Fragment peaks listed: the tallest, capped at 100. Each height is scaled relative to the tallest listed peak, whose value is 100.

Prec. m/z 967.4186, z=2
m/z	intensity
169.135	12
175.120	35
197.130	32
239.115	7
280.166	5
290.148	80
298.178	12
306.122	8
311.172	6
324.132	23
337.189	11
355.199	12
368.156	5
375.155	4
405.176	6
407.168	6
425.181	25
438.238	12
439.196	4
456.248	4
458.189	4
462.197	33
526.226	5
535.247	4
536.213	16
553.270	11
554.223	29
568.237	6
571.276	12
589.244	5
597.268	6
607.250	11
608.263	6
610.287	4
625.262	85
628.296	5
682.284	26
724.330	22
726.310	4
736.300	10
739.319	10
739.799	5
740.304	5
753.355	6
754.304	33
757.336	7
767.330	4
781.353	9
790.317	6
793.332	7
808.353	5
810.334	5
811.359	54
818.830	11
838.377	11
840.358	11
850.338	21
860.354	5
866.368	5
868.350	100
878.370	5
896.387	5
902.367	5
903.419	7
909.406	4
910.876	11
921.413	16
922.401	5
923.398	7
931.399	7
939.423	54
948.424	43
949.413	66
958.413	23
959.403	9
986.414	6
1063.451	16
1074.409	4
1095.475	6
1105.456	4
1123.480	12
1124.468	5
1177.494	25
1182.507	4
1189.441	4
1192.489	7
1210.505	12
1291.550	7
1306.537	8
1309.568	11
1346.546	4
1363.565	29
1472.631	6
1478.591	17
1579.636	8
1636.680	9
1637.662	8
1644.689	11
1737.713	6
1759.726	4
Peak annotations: 175.120 -> y1+ +R; 290.148 -> y2+ +D; 405.176 -> y3+ +D; 462.197 -> y4+ +G; 625.262 -> y5+ +Y; 724.330 -> y6+ +V; 811.359 -> y7+ +S; 948.424 -> y8+ +H; 1063.451 -> y9+ +D; 1177.494 -> y10+ +N; 589.244 -> y10++; 1306.537 -> y11+ +E; 1363.565 -> y12+ +G; 682.284 -> y12++; 1478.591 -> y13+ +D; 739.799 -> y13++; 1579.636 -> y14+ +T; 790.317 -> y14++; 818.830 -> y15++ +G; 1737.713 -> y16+ +T; 197.130 -> b2+ +[+26.0157]-LG; 298.178 -> b3+ +T; 355.199 -> b4+ +G; 456.248 -> b5+ +T; 571.276 -> b6+ +D; 628.296 -> b7+ +G; 757.336 -> b8+ +E; 986.414 -> b10+ +ND; 1123.480 -> b11+ +H; 1210.505 -> b12+ +S; 1309.568 -> b13+ +V; 1472.631 -> b14+ +Y; 1644.689 -> b16+ +GD; 1759.726 -> b17+ +D; 607.250 -> y5-H2O+; 931.399 -> y8-NH3+; 1346.546 -> y12-NH3+; 860.354 -> y16-H2O++; 280.166 -> b3-H2O+; 337.189 -> b4-H2O+; 438.238 -> b5-H2O+; 553.270 -> b6-H2O+; 610.287 -> b7-H2O+; 1105.456 -> b11-H2O+; 1192.489 -> b12-H2O+; 1291.550 -> b13-H2O+; 169.135 -> a2+; 1095.475 -> a11+; 1182.507 -> a12+; 958.413 -> precursor-H2O++; 375.155 -> int. TGTD; 439.196 -> int. DHSV; 740.304 -> y13++ isotope
Peptide call: [+26.0157]-LGTGTDGENDHSVYGDDR (0.30)
Precursor neutral mass: 1932.823 Da

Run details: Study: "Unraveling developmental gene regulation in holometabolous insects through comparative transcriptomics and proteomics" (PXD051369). The analysed material came from Bombyx mori. Sample conditions: material: whole animal; time: egg, freshly laid (white); stage: egg. The digestion used trypsin. MS instrument: Orbitrap Exploris 480 | fragmentation: HCD.